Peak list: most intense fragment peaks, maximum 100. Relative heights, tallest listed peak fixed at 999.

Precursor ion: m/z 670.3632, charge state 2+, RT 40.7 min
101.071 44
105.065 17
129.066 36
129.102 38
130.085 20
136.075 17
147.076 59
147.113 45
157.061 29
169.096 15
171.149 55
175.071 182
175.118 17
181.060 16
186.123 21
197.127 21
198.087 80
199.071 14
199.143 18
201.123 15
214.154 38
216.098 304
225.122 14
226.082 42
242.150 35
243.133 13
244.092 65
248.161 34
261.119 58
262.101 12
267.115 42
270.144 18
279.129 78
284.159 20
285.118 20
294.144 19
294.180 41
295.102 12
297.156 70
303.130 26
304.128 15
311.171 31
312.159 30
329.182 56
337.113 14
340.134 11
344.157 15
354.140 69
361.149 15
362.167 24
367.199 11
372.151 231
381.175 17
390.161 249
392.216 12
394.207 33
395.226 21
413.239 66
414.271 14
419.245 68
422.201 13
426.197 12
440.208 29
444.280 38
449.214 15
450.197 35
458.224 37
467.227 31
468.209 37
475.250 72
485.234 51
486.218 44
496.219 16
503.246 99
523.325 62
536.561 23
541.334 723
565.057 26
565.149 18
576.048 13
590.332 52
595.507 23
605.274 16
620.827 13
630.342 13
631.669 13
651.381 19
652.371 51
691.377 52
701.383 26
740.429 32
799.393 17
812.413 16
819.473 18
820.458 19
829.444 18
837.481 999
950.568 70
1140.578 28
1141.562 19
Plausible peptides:
1. SSSQIPAQPPVTK | confident, 99%
Calculated mass: 1338.7143 Da | Precursor mass error: -1.9 ppm | Intensity explained: 76% | Cleavages seen: 9 of 12 | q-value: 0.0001 | Protein match: Protein PRRC2C (Prrc2c, Q3TLH4) | Organism: Mus musculus | Stretches of unproven order: A7-Q8, P10-V11
Fragment matches: 147.113: y1+, 248.161: y2+, 444.280: y4+, 541.334: y5+, 740.429: y7+, 837.481: y8+, 419.245: y8++, 950.568: y9+, 175.071: b2+, 262.101: b3+, 390.161: b4+, 503.246: b5+, 799.393: b8+, 129.102: y1-H2O+, 130.085: y1-NH3+, 523.325: y5-H2O+, 651.381: y6-H2O+, 652.371: y6-NH3+, 819.473: y8-H2O+, 820.458: y8-NH3+, 157.061: b2-H2O+, 244.092: b3-H2O+, 372.151: b4-H2O+, 485.234: b5-H2O+, 486.218: b5-NH3+, 147.076: a2+, 362.167: a4+, 475.250: a5+, 169.096: int PA, 197.127: int PV, 198.087: int SQ-H2O, 201.123: int VT, 214.154: int QI-CO, 216.098: int SQ, 242.150: int QI, 285.118: int SSQ-H2O, 294.180: int PPV, 297.156: int PAQ, 303.130: int SSQ, 311.171: int SQI-H2O, 329.182: int SQI, 394.207: int PAQP, 395.226: int PPVT, 590.332: int PAQPPV, 101.071: immonium Q

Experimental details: The biological source of the sample is Mus musculus. Conditions of this sample: strain: E14 mouse embryonic stem cells; material: cell lysate; genotype: stable expression of human PADI4; extract: cyclic peptide pull-down. Proteins were cut into peptides with trypsin. Which instrument and fragmentation? Q Exactive and HCD.